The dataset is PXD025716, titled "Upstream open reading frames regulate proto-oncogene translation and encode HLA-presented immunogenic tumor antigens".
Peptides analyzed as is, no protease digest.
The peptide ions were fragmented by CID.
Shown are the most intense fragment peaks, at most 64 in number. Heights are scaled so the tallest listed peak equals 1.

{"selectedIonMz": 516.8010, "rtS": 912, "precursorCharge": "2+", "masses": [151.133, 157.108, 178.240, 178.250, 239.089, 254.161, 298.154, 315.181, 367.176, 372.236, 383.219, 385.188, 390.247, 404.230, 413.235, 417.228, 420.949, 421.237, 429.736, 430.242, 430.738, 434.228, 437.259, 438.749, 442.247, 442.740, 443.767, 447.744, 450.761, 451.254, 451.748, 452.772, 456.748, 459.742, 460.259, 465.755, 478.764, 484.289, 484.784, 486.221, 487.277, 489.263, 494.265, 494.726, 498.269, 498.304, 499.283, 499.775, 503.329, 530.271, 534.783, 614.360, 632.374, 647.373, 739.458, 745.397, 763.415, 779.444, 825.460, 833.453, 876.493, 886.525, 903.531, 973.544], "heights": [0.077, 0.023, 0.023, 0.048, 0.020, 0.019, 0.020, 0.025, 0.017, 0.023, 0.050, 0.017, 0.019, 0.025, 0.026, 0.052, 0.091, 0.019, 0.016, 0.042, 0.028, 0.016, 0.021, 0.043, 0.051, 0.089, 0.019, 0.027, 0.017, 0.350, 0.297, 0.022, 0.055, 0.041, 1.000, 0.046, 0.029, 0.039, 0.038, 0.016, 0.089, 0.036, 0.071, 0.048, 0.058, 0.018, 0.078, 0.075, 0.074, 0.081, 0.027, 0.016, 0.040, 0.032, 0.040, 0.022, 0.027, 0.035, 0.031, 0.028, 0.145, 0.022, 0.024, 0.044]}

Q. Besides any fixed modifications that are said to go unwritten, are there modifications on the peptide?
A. No modification to report.

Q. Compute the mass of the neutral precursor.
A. By the relation M = (m/z − 1.00728) × 2, M is 1031.587 Da.

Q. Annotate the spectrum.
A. 503.329 (y4) | 632.374 (y5 +E) | 779.444 (y6 +F) | 876.493 (y7 +P) | 438.749 (y7^2) | 254.161 (b2 +RP) | 530.271 (b4 +FE) | 745.397 (b6 +KS) | 451.254 (b7^2 +R) | 614.360 (y5-H2O) | 383.219 (b3-H2O) | 442.247 (b7-H2O^2) | 442.740 (b7-NH3^2) | 372.236 (internal-KSR)

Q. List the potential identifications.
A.
1) RPFEKSRL (confidence 99%)

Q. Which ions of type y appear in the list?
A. y4, y5, y6 and y7.

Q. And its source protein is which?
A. Small ribosomal subunit protein uS4 (RPS9, P46781), residues 18 to 25.

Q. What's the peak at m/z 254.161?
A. Identity of m/z 254.161: b2 - the first 2 residues (RP), charge 1+.

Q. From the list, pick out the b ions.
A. b2, b4, b6 and b7.